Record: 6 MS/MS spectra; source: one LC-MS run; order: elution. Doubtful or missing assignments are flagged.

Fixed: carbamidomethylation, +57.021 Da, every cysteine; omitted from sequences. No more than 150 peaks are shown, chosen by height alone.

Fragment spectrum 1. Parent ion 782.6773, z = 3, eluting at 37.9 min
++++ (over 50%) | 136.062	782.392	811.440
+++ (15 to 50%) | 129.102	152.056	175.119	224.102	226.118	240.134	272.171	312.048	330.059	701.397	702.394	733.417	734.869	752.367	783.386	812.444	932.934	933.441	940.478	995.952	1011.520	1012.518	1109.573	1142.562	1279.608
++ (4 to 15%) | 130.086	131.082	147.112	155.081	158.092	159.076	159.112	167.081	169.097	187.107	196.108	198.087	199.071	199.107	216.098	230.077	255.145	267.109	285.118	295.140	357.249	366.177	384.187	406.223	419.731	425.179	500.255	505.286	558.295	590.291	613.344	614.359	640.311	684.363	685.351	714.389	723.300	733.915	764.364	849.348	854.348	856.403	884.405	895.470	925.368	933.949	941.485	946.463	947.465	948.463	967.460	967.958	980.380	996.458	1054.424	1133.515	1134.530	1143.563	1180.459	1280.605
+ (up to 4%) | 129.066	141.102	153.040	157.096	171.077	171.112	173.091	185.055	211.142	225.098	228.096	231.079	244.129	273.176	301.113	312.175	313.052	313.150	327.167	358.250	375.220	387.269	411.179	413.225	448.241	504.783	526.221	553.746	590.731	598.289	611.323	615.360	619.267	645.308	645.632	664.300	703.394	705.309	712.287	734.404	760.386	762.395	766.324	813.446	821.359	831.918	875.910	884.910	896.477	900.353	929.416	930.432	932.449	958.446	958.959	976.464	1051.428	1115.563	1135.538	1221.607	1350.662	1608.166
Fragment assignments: y1 = 175.119 | y2 = 312.175 | y3 = 413.225 | y4 = 500.255 | y5 = 613.344 | y6 = 714.389 | y7 = 811.440 | y7 2+ = 406.223 | y8 = 940.478 | y9 = 1011.520 | y10 = 1142.562 | y11 = 1279.608 | y11 2+ = 640.311 | y12 = 1350.662 | y17 2+ = 884.405 | y18 2+ = 932.934 | b2 = 159.076 | y1-NH3 = 158.092 | y20-H3PO4 2+ = 995.952 | b3-H2O = 240.134 | b5-H3PO4 = 384.187 | b13-H3PO4 2+ = 553.746 | b14-H3PO4 2+ = 619.267 | a2 = 131.082 | int(SVG-H2O) = 226.118 | int(SVG) = 244.129 | int(AHMA) = 411.179 | int(SEAH) = 425.179 | y7 isotope = 812.444 | y7 2nd isotope = 813.446 | y17 2+ isotope = 884.910 | y18 2+ isotope = 933.441 | y18 2+ 2nd isotope = 933.949 | y8 isotope = 941.485 | y20-H3PO4 2+ isotope = 996.458 | y9 isotope = 1012.518 | y10 isotope = 1143.563 | y11 isotope = 1280.605
Proposed sequence: ASVGS(ph)PGGSSEAHMAEPTLSTHR (99%)

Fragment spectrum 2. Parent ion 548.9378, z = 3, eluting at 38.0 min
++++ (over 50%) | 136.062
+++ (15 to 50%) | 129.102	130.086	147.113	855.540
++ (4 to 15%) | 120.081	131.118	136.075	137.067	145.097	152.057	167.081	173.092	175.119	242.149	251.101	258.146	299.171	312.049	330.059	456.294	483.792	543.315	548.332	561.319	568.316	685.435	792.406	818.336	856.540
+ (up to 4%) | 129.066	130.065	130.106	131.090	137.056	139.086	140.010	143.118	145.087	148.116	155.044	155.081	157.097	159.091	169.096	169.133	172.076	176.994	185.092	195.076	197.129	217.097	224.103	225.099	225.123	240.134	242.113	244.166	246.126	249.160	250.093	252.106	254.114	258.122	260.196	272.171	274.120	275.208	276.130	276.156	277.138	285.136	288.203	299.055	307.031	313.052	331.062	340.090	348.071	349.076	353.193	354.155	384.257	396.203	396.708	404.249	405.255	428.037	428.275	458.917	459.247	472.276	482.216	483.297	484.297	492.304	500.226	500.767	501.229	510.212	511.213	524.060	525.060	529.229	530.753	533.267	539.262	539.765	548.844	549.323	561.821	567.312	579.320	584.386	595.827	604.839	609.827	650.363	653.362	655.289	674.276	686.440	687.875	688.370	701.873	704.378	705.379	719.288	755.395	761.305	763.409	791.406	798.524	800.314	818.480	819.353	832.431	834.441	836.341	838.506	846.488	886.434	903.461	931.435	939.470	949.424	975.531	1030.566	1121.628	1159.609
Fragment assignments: y1 = 147.113 | y2 = 276.156 | y4 = 472.276 | y5 = 543.315 | y7 = 755.395 | y10 = 1121.628 | y10 2+ = 561.319 | y11 2+ = 604.839 | y12 2+ = 653.362 | b2 = 173.092 | b3 = 340.090 | y1-H2O = 129.102 | y1-NH3 = 130.086 | y2-H2O = 258.146 | y11-H2O 2+ = 595.827 | y13-H3PO4 2+ = 687.875 | b2-H2O = 155.081 | b3-H3PO4 = 242.113 | a2 = 145.097 | int(PLRPDA) = 650.363 | y1-H2O isotope = 130.106 | y1-NH3 isotope = 131.090 | y1 isotope = 148.116 | y10 2+ isotope = 561.821
Proposed sequence: TAS(ph)PSPLRPDAPVEK (95%)

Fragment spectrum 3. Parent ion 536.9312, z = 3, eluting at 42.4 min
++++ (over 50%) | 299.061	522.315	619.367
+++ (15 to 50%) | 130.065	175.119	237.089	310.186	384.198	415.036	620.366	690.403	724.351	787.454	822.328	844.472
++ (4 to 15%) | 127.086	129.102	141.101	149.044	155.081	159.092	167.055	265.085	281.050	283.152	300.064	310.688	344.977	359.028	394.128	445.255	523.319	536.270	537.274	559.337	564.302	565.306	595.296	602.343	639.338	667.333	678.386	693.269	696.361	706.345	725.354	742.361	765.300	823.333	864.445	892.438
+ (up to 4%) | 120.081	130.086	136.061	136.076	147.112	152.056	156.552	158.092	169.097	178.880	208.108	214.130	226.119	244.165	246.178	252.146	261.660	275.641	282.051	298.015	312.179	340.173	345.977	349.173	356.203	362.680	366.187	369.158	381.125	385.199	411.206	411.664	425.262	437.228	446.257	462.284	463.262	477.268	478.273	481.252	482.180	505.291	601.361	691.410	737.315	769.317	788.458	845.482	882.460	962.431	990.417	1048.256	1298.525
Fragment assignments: y1 = 175.119 | y2 = 312.179 | y3 = 425.262 | y4 = 522.315 | y4 2+ = 261.660 | y5 = 619.367 | y5 2+ = 310.186 | y6 = 690.403 | y7 = 787.454 | y8 = 844.472 | y10 2+ = 564.302 | b2 = 214.130 | b3 = 381.125 | b4 = 482.180 | b6 = 765.300 | b7 = 822.328 | b7 2+ = 411.664 | b9 = 990.417 | y1-NH3 = 158.092 | y4-NH3 = 505.291 | y5-NH3 = 602.343 | b3-H3PO4 = 283.152 | b4-H3PO4 = 384.198 | b5-H3PO4 = 481.252 | b6-H3PO4 = 667.333 | b7-H3PO4 = 724.351 | b7-H3PO4 2+ = 362.680 | b8-H3PO4 2+ = 411.206 | b9-H3PO4 = 892.438 | a6 = 737.315 | int(GP-CO) = 127.086 | int(PA-CO) = 141.101 | int(GP) = 155.081 | int(PA) = 169.097 | int(GPA) = 226.119 | int(PPLH) = 445.255 | W immonium = 159.092 | y5 2+ isotope = 310.688 | b4-H3PO4 isotope = 385.199 | int(PPLH) isotope = 446.257 | y4 isotope = 523.319 | y5 isotope = 620.366 | y6 isotope = 691.410 | b7-H3PO4 isotope = 725.354 | y7 isotope = 788.458 | b7 isotope = 823.333 | y8 isotope = 845.482
Proposed sequence: RGS(ph)TPWGPAPPLHR (80%) / RGST(ph)PWGPAPPLHR (20%)
The site of the modification is ambiguous.

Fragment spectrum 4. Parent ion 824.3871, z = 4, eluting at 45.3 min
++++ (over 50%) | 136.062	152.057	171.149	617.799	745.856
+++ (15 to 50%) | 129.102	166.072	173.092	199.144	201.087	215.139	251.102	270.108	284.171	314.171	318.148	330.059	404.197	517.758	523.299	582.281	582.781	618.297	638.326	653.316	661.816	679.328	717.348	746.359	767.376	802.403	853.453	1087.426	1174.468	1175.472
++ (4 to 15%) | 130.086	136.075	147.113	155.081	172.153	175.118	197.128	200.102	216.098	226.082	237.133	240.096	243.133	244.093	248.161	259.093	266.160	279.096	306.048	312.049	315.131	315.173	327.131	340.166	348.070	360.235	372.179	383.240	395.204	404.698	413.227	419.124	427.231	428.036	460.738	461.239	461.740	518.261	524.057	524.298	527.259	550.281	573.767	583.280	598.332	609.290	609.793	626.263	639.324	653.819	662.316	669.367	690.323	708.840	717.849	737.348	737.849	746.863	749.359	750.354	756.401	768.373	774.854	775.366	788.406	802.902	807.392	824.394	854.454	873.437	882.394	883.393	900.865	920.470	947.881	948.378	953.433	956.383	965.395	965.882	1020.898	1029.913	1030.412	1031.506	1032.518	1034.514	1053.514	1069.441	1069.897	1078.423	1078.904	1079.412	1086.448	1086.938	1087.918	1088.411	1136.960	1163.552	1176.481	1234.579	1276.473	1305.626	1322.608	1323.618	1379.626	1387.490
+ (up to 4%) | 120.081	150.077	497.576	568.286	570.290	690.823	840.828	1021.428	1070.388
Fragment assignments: y1 = 147.113 | y2 = 284.171 | y3 = 383.240 | y5 = 598.332 | y6 = 669.367 | y7 = 756.401 | y8 = 853.453 | y8 2+ = 427.231 | b3 = 413.227 | b4 = 550.281 | b5 = 679.328 | b5 2+ = 340.166 | b6 = 807.392 | b6 2+ = 404.197 | b7 = 920.470 | b7 2+ = 460.738 | b8 = 1034.514 | b8 2+ = 517.758 | b9 = 1163.552 | b9 2+ = 582.281 | b10 = 1234.579 | b10 2+ = 617.799 | b11 = 1305.626 | b11 2+ = 653.316 | b12 2+ = 717.348 | b13 2+ = 745.856 | b13 3+ = 497.576 | b14 2+ = 802.403 | y1-H2O = 129.102 | y1-NH3 = 130.086 | y2-H2O = 266.160 | y10-H3PO4 = 1053.514 | y10-H3PO4 2+ = 527.259 | y13-H3PO4 = 1322.608 | y13-H3PO4 2+ = 661.816 | y14-H3PO4 = 1379.626 | y14-H3PO4 2+ = 690.323 | b9-NH3 2+ = 573.767 | b10-NH3 2+ = 609.290 | b12-NH3 2+ = 708.840 | b13-NH3 2+ = 737.348 | int(PGD) = 270.108 | int(NEA) = 315.131 | int(GPGD) = 327.131 | int(PSASQV) = 570.290 | b6 2+ isotope = 404.698 | b7 2+ isotope = 461.239 | b7 2+ 2nd isotope = 461.740 | b8 2+ isotope = 518.261 | b9 2+ isotope = 582.781 | b9 2+ 2nd isotope = 583.280 | b10-NH3 2+ isotope = 609.793 | b10 2+ isotope = 618.297 | b11 2+ isotope = 653.819 | y13-H3PO4 2+ isotope = 662.316 | y14-H3PO4 2+ isotope = 690.823 | b12 2+ isotope = 717.849 | b13-NH3 2+ isotope = 737.849 | b13 2+ isotope = 746.359 | b13 2+ 2nd isotope = 746.863 | b14 2+ isotope = 802.902 | y8 isotope = 854.454 | y13-H3PO4 isotope = 1323.618
Proposed sequence: RQQHEQLNEAAQGILTGPGDMS(ph)PSASQVHK (99%)

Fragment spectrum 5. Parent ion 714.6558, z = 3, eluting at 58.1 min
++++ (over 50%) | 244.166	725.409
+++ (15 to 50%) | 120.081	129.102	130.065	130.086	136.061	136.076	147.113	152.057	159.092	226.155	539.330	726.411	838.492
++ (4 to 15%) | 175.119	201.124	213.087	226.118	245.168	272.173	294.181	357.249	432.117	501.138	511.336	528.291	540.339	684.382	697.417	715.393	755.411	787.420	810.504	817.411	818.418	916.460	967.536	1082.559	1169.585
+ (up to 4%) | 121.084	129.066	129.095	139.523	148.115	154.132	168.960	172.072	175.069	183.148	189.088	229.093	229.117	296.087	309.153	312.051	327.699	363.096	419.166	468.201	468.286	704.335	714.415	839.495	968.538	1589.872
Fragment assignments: y1 = 147.113 | y2 = 244.166 | y3 = 357.249 | b5 = 539.330 | b6 = 725.409 | b7 = 838.492 | b8 = 967.536 | b9 = 1082.559 | b10 = 1169.585 | y1-H2O = 129.102 | y1-NH3 = 130.086 | y2-H2O = 226.155 | a5 = 511.336 | a6 = 697.417 | int(SS) = 175.069 | int(DI-CO) = 201.124 | int(DI) = 229.117 | int(CSD) = 363.096 | W immonium = 159.092 | y1 isotope = 148.115 | y2 isotope = 245.168 | b6 isotope = 726.411 | b7 isotope = 839.495 | b8 isotope = 968.538
Proposed sequence: RPTLAWLEDSSS(ph)CSDIPK (35%) / RPTLAWLEDSSSCS(ph)DIPK (35%) / RPTLAWLEDSS(ph)SCSDIPK (25%)
The site of the modification is ambiguous.

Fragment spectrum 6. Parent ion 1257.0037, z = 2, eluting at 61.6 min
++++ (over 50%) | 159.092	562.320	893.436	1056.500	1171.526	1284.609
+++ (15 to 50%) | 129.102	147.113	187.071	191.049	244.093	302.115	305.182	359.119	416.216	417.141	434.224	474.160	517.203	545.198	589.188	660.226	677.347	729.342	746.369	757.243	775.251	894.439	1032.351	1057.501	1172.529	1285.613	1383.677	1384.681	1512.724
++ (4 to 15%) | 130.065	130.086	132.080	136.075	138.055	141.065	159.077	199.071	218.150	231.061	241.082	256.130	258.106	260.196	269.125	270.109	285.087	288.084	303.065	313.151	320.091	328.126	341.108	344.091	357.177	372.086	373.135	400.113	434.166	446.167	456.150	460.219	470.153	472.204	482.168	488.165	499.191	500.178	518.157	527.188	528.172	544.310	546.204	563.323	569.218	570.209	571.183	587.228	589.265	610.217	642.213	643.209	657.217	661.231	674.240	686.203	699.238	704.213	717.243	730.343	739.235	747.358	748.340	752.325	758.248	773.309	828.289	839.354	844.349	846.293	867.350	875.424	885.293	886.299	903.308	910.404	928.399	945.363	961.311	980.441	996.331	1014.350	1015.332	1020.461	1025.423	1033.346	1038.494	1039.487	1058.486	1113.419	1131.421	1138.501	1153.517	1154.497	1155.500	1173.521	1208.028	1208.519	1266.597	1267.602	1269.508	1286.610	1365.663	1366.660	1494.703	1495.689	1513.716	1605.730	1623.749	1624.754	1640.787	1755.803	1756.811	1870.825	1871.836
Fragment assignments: y1 = 147.113 | y2 = 218.150 | y3 = 305.182 | y4 = 434.224 | y5 = 562.320 | y6 = 677.347 | y7 = 844.349 | y10 = 1269.508 | b2 = 187.071 | b3 = 244.093 | b4 = 359.119 | b5 = 545.198 | b6 = 660.226 | b7 = 775.251 | b8 = 903.308 | b9 = 1032.351 | b10 = 1131.421 | y1-H2O = 129.102 | y1-NH3 = 130.086 | y4-H2O = 416.216 | y5-H2O = 544.310 | y7-H3PO4 = 746.369 | y8-H3PO4 = 893.436 | y9-H3PO4 = 1056.500 | y10-H3PO4 = 1171.526 | y11-H3PO4 = 1284.609 | y12-H3PO4 = 1383.677 | y13-H3PO4 = 1512.724 | y14-H3PO4 = 1640.787 | y15-H3PO4 = 1755.803 | y16-H3PO4 = 1870.825 | b4-H2O = 341.108 | b5-H2O = 527.188 | b6-H2O = 642.213 | b7-H2O = 757.243 | b8-H2O = 885.293 | b9-H2O = 1014.350 | b9-NH3 = 1015.332 | b10-H2O = 1113.419 | a2 = 159.077 | a5 = 517.203 | int(DD) = 231.061 | int(QE) = 258.106 | int(DGD) = 288.084 | int(DW) = 302.115 | int(QEV) = 357.177 | int(DQE) = 373.135 | int(DWD) = 417.141 | int(DQEV) = 472.204 | int(DGDW) = 474.160 | int(DDQE) = 488.165 | Y immonium = 136.075 | W immonium = 159.092 | b5 isotope = 546.204 | y5 isotope = 563.323 | b6 isotope = 661.231 | b7-H2O isotope = 758.248 | b8-H2O isotope = 886.299 | y8-H3PO4 isotope = 894.439 | b9 isotope = 1033.346 | y9-H3PO4 isotope = 1057.501 | y10-H3PO4 isotope = 1172.529 | y11-H3PO4 isotope = 1285.613 | y11-H3PO4 2nd isotope = 1286.610 | y12-H3PO4 isotope = 1384.681 | y13-H3PO4 isotope = 1513.716 | y15-H3PO4 isotope = 1756.811 | y16-H3PO4 isotope = 1871.836
Proposed sequence: ADGDWDDQEVLDYFS(ph)DKESAK (99%)

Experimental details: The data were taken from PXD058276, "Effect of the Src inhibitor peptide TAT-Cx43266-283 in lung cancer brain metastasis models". Species of origin: Mus musculus. The study tests whether the Src inhibitor peptide TAT-Cx43266-283 acts against lung cancer brain metastasis, using cancer stem cells from the murine LLC lung cancer line in vitro and as intracranial implants in immunocompetent mice. Phosphoproteomics of cells or brain tumour tissue was used to find signalling pathways changed by the peptide. Recorded for this sample: extract: phosphopeptides (titanium dioxide enrichment). The digestion used trypsin. Measured on Q Exactive.